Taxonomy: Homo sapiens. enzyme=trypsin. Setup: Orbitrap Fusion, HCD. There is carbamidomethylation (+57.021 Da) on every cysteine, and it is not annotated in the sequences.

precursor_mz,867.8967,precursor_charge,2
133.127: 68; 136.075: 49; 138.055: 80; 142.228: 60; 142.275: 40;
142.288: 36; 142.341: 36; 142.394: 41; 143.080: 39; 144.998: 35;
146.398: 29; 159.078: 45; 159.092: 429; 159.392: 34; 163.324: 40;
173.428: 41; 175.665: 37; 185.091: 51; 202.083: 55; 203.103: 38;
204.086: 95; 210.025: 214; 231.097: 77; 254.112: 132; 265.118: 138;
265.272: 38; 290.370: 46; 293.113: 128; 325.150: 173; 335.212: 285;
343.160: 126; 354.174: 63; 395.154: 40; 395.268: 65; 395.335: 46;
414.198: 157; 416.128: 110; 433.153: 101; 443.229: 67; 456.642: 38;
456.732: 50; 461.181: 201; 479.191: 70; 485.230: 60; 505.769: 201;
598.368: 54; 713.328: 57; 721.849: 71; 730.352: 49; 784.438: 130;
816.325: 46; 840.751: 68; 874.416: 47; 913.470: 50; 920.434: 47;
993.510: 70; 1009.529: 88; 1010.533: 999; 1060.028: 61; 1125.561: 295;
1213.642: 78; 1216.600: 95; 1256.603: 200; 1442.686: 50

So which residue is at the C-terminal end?
Arginine [R].

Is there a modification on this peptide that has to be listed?
Yes. The peptide carries the following: a SILAC label on K11 and a heavy SILAC label on R14.

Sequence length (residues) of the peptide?
Number of residues: 14.

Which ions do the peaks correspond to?
y3 (335.212); y5 (598.368); y7 (784.438); y8 (913.470); y9 (1010.533); y9^2 (505.769); y10 (1125.561); y11 (1256.603); y12 (1442.686); y12^2 (721.849); b2 (293.113); b3 (479.191); y9-17 (993.510); y12-17^2 (713.328); b3-18 (461.181); a2 (265.118); WMD internal (433.153); Y immonium (136.075); W immonium (159.092)

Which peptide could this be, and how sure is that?
EYWMDPEGEMK(+4)PGR(+6)
Assignment confidence: 0.99
Next best: nothing close

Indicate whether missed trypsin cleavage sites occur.
Zero missed sites.